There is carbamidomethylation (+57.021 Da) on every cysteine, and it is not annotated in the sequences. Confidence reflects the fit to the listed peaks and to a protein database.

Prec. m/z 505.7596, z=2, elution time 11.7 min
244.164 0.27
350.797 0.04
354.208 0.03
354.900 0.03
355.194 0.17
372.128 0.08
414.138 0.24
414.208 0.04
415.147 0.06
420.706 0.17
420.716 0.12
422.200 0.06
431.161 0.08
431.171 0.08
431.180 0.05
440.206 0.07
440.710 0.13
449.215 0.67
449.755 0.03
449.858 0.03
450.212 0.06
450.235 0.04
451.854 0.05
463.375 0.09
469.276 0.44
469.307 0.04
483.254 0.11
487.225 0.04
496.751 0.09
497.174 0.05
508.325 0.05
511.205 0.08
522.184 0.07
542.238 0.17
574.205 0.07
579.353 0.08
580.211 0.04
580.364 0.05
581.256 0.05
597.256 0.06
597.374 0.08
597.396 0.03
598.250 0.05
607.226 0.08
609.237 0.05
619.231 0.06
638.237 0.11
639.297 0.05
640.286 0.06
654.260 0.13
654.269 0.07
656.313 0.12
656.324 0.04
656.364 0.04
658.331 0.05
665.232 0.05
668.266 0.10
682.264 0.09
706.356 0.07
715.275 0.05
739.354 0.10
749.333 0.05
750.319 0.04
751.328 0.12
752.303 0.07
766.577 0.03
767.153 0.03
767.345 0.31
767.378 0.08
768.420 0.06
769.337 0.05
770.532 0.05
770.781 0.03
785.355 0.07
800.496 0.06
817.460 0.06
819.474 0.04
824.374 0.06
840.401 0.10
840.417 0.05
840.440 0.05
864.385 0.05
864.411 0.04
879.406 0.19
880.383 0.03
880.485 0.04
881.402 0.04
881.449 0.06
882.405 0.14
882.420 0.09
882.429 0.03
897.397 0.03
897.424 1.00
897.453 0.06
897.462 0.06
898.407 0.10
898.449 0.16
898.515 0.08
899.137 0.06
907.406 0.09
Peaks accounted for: y2 = 244.164, y3-NH3 = 355.194, b3 = 414.138, y6(2+) = 420.706, y7-NH3(2+) = 440.710, y7(2+) = 449.215, y4 = 469.276, precursor-H2O(2+) = 496.751, b4 = 542.238, y5 = 597.374, b5 = 639.297, a6 = 739.354, b6-H2O = 749.333, b6-NH3 = 750.319, b6 = 767.345, y6 = 840.401, b7 = 864.411, y7-NH3 = 880.383, y7 = 897.424
Leading candidate: IGY[Phospho]KPQPK [confident]
PTMs: phosphorylation on Y3
Molecular formula: C44H72N11O14P
Intensity explained: 44%
Protein match: Anaphase-promoting complex subunit CDC26 (CDC26, Q8NHZ8)
Residues: 65-72
Species: Homo sapiens
Observed mass: 1009.505 Da
Stretches of unproven order: none

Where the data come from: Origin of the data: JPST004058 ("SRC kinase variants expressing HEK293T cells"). organism=Homo sapiens. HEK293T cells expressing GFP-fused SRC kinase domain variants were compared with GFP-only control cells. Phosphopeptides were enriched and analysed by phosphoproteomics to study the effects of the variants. Sample details: strain: HEK293T; material: cell lysate; extract: TiO2 phosphopeptide enrichment. For digestion, trypsin was used.